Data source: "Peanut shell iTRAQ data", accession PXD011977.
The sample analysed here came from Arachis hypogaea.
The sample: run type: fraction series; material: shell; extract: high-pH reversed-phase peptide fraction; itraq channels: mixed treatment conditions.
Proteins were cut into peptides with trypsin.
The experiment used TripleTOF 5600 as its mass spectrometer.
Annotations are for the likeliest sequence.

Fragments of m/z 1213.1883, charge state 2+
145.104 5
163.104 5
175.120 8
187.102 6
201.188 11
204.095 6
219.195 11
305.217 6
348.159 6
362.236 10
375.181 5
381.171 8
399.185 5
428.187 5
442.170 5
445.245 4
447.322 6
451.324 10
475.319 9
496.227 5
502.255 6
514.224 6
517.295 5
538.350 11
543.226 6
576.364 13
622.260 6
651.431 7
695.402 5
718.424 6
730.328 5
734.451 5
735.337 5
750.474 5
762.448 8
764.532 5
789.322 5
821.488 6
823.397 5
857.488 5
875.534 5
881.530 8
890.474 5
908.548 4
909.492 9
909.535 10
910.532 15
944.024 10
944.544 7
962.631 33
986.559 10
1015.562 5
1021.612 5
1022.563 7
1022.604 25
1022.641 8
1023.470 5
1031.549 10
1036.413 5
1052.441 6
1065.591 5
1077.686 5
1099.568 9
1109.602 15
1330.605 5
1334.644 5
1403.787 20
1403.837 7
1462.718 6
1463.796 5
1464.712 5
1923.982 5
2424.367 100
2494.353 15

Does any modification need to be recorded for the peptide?
Yes. What should be reported: an iTRAQ 8-plex tag on the N-terminus and an iTRAQ 8-plex tag on K16.

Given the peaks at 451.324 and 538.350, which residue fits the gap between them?
With a residue mass of 87.032, serine (S) matches the gap of 87.026.

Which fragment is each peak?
{"b(1)": 362.236, "a(2)": 447.322, "y(1)": 451.324, "b(2)": 475.319, "y(2)": 538.350, "b(3)": 576.364, "y(3)": 651.431, "a(4)": 734.451, "b(4)": 762.448, "y(4)": 764.532, "y(6)": 962.631, "b(6)": 1022.604, "y(10)": 1403.787}

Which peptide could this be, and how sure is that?
(+304.21)-GLTWFIPNDDPTLISK(+304.21)
Estimated confidence: 0.98
Not ruled out: nothing close

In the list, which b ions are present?
b1, b2, b3, b4 and b6.